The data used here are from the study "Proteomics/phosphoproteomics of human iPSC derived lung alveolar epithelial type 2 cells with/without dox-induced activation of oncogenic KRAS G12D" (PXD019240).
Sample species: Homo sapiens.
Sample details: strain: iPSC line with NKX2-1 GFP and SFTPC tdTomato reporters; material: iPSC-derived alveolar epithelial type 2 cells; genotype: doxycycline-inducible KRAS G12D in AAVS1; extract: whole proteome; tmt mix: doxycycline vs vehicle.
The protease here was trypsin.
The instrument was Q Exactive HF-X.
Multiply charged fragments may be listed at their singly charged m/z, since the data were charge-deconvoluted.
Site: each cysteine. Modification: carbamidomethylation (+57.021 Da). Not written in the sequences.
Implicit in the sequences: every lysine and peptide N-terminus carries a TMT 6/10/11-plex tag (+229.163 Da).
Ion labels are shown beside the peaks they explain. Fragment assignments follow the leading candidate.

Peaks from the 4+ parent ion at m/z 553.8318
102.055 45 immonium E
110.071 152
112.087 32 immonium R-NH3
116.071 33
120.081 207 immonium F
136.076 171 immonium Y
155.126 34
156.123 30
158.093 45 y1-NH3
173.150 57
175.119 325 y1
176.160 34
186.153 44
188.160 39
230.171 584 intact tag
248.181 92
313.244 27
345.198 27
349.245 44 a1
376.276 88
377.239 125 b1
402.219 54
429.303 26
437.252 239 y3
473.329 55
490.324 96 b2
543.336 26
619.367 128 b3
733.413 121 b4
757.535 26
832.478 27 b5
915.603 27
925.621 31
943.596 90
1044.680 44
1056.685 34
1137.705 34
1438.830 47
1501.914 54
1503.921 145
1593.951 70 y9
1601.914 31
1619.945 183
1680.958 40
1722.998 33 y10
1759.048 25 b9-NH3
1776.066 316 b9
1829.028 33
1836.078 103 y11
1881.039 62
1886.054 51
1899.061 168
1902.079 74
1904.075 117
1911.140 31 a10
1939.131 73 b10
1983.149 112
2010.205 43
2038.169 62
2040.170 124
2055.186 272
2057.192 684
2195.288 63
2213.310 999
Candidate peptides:
1. FLENVNKKDYVR (confidence 99%)
Elemental formula: C93[13C]12H169N22[15N]3O26
Theoretical neutral mass: 2211.2984 Da
Mass error: -0.1 ppm
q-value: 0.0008
Species: Homo sapiens
Measured neutral mass: 2211.298 Da